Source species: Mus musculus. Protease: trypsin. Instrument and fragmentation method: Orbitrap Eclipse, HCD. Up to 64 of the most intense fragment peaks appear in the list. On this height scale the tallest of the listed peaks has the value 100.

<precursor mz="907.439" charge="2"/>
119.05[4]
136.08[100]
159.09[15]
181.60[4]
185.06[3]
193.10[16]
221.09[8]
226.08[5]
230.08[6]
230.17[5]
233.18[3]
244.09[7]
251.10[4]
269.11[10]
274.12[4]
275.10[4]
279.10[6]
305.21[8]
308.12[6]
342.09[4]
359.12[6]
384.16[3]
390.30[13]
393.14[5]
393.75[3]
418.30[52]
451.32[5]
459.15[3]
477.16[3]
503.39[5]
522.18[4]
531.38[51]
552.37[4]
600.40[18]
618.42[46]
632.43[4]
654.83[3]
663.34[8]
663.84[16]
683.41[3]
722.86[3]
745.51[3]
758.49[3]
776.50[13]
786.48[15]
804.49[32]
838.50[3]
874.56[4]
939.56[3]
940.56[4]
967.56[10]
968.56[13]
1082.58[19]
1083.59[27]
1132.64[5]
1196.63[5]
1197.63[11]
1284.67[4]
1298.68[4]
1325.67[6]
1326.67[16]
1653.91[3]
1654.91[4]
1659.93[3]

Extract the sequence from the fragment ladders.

With m/z 907.439 and charge 2+, the precursor has a neutral mass of 1812.863 Da.

b series | from N-terminus | start H+ (1.007):
b1 418.30: +417.29 = L/I with the terminal +304.21
b2 531.38: +113.08 = L/I
b3 618.42: +87.04 = S
b4 804.49: +186.07 = W
b5 967.56: +163.07 = Y
b6 1082.58: +115.02 = D
b7 1196.63: +114.05 = N
b8 1325.67: +129.04 = E
Taking water and the last b ion from MH+ leaves 470.19 = a gap that this step does not resolve

Reading, N- to C-terminus: [TMTpro]-LLSWYDNE[470.19 Da] (unresolved stretches are given as masses). Mass does not tell L from I, so L stands for either.

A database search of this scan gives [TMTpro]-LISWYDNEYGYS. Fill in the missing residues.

Gap 470.19 -> YGYS (470.180)
Total: 1812.853 Da calculated, 1812.863 Da from the precursor.

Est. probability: 99%
What each peak is: 269.11 = y2+, 418.30 = b1+, 531.38 = b2+, 618.42 = b3+, 804.49 = b4+, 967.56 = b5+, 1082.58 = b6+, 1196.63 = b7+, 1325.67 = b8+, 251.10 = y2-H2O+, 308.12 = y3-H2O+, 600.40 = b3-H2O+, 786.48 = b4-H2O+, 390.30 = a1+, 503.39 = a2+, 776.50 = a4+, 939.56 = a5+, 193.10 = int YG-CO, 221.09 = int YG, 226.08 = int NE-H2O, 230.08 = int DN, 244.09 = int NE, 274.12 = int SW, 279.10 = int YD, 359.12 = int DNE, 384.16 = int YGY, 393.14 = int YDN, 522.18 = int YDNE, 136.08 = Y immonium, 159.09 = W immonium, 305.21 = intact tag